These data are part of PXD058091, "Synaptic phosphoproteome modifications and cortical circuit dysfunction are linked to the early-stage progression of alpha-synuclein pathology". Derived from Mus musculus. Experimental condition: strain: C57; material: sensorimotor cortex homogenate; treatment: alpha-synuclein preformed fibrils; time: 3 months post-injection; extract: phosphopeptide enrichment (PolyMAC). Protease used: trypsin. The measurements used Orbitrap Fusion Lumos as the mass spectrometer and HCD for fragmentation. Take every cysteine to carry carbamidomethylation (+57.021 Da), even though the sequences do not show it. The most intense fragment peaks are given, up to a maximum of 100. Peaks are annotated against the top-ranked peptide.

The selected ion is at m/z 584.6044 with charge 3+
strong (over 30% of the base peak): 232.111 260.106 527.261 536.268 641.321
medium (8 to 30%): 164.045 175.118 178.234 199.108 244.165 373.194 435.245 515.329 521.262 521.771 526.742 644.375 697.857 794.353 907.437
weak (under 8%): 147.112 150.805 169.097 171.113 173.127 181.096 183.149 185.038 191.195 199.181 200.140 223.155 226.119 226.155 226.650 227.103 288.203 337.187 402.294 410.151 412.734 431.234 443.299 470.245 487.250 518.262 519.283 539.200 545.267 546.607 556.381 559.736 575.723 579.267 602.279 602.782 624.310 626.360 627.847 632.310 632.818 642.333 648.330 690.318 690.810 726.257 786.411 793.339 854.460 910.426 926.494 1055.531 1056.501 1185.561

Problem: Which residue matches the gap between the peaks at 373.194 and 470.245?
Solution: Taking the difference yields 97.051, in agreement with proline (P), residue mass 97.053.

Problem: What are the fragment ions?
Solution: 147.112 y1, 244.165 y2, 443.299 y4, 556.381 y5, 690.318 y12++, 260.106 b2, 373.194 b3, 470.245 b4, 226.155 y2-H2O, 926.494 y9-H3PO4, 1055.531 y10-H3PO4, 641.321 y12-H3PO4++, 697.857 y13-H3PO4++, 794.353 b14-H2O++, 232.111 a2

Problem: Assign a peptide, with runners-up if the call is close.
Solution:
  CVLPEEDS[Phospho]GELAKPK, probability 0.99